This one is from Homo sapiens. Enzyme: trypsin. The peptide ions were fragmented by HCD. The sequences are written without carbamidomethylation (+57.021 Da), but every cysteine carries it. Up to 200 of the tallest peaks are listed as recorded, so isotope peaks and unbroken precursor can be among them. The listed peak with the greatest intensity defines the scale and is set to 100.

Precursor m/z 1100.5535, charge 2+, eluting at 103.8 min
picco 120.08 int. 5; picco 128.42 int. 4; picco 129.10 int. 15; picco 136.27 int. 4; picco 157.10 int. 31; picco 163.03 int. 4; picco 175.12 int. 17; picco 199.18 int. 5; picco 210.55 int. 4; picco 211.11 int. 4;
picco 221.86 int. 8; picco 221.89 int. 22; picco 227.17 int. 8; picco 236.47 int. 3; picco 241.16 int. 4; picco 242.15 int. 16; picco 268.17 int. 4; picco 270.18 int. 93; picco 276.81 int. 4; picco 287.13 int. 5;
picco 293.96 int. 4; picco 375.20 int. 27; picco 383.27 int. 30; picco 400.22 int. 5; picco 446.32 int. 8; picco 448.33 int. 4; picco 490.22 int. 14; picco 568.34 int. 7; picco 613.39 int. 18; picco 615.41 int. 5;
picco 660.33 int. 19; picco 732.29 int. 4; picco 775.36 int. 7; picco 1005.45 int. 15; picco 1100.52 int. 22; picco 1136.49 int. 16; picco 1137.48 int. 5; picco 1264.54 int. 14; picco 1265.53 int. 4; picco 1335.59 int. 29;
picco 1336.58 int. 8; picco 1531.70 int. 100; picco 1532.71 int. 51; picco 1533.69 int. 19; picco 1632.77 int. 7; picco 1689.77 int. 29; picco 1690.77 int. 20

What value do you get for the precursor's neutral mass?
2199.092 Da = 2 × (m/z − 1.00728).

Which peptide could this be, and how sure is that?
[Carbamyl]-ILLQGTPVAQMTEDAVDAER
Conf.: confident, 99%

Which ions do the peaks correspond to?
a(1) 129.10, b(1) 157.10, y(1) 175.12, int. LL-CO 199.18, int. LL 227.17, int. LQ 242.15, int. PVA 268.17, b(2) 270.18, y(2)-NH3 287.13, y(3) 375.20, b(3) 383.27, int. LQGT 400.22, y(4) 490.22, b(5) 568.34, y(6) 660.33, y(7) 775.36, y(9) 1005.45, y(10) 1136.49, y(11) 1264.54, y(11) isotope 1265.53, y(12) 1335.59, y(12) isotope 1336.58, y(14) 1531.70, y(14) isotope 1532.71, y(15) 1632.77, y(16) 1689.77, y(16) isotope 1690.77

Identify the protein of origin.
Complement C3 (C3, P01024), residues 980 to 999.

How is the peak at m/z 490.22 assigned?
m/z 490.22 corresponds to y(4), i.e. the last 4 residues (DAER), charge 1+.